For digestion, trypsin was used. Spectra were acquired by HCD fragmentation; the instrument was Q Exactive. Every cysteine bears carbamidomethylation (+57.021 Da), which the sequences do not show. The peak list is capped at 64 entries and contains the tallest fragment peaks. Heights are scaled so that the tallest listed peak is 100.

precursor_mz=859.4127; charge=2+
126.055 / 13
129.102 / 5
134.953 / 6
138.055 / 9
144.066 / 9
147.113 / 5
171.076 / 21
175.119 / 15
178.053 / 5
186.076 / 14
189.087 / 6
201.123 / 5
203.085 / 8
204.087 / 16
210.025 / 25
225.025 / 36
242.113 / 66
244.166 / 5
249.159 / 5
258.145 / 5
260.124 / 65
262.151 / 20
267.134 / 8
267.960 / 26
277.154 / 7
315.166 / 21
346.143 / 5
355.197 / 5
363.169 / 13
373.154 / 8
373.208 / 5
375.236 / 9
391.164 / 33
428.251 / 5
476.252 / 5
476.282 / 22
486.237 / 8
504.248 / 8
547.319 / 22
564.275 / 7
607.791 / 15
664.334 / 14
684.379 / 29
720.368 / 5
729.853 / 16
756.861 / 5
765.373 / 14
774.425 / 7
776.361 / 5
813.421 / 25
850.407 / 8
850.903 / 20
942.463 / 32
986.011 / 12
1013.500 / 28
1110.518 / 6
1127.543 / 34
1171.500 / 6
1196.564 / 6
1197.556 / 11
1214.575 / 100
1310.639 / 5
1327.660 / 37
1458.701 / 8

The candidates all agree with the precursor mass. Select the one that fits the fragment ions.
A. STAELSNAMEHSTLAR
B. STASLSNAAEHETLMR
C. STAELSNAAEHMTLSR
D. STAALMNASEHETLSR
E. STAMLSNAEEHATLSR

E, peptide STAMLSNAEEHATLSR.

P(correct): 99%
Annotated peaks:
m/z 171.076: b2-H2O
m/z 175.119: y1
m/z 189.087: b2
m/z 201.123: int. LS
m/z 203.085: int. AM
m/z 242.113: b3-H2O
m/z 260.124: b3
m/z 262.151: y2
m/z 315.166: int. LSN
m/z 363.169: a4
m/z 373.154: b4-H2O
m/z 373.208: int. ATLS
m/z 375.236: y3
m/z 391.164: b4
m/z 476.252: a5
m/z 476.282: y4
m/z 486.237: b5-H2O
m/z 504.248: b5
m/z 547.319: y5
m/z 564.275: y10^2+
m/z 607.791: y11^2+
m/z 664.334: y12^2+
m/z 684.379: y6
m/z 729.853: y13^2+
m/z 756.861: y14-NH3^2+
m/z 765.373: y14^2+
m/z 776.361: b8
m/z 813.421: y7
m/z 850.407: prec-H2O^2+
m/z 850.903: prec-NH3^2+
m/z 942.463: y8
m/z 1013.500: y9
m/z 1110.518: y10-NH3
m/z 1127.543: y10
m/z 1171.500: b11
m/z 1196.564: y11-H2O
m/z 1197.556: y11-NH3
m/z 1214.575: y11
m/z 1310.639: y12-NH3
m/z 1327.660: y12
m/z 1458.701: y13